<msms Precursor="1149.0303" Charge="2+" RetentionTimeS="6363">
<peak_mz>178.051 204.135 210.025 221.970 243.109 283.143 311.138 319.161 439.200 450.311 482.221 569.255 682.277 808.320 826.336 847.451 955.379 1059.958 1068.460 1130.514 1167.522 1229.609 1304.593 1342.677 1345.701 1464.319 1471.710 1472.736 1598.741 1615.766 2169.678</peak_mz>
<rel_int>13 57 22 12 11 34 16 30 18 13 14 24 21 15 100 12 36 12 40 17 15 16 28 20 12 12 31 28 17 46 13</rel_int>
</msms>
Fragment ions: 204.135 [y2]; 243.109 [internal QN]; 283.143 [a2]; 311.138 [b2]; 319.161 [y3]; 439.200 [b3]; 482.221 [y4]; 569.255 [y5]; 682.277 [b5]; 808.320 [y7-H2O]; 826.336 [y7]; 955.379 [y8]; 1068.460 [y9]; 1130.514 [b9]; 1167.522 [y10]; 1229.609 [b10]; 1304.593 [y11]; 1342.677 [b11]; 1471.710 [b12]; 1598.741 [y14-NH3]; 1615.766 [y14]
Top hit: YFQNEPTLHVIEPC(+57.02)SYDGK
Assignment confidence: confident
Chemical formula: C103H149N25O33S | Observed mass: 2296.046 Da | Order not fixed by the main ion series: Y1-F2, N4-E5, P6-L8, P13-C14, G18-K19

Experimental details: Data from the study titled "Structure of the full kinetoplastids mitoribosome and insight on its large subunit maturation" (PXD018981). The study's record names Leishmania tarentolae and Trypanosoma cruzi cruzi. The peptides result from digestion with trypsin. Fragmentation by HCD; spectra measured on Q Exactive.